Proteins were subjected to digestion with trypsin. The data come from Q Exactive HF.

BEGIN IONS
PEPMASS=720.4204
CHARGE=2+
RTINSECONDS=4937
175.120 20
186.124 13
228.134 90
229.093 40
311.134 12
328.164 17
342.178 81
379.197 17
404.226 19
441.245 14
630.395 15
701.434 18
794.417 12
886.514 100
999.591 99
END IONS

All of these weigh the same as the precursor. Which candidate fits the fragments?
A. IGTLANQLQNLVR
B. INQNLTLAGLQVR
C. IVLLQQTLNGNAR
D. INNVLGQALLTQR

D, INNVLGQALLTQR.

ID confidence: 0.99
Annotated peaks: 175.120: y1, 228.134: b2, 229.093: int NN, 328.164: int NNV, 342.178: b3, 404.226: y3, 441.245: b4, 630.395: y5, 701.434: y6, 886.514: y8, 999.591: y9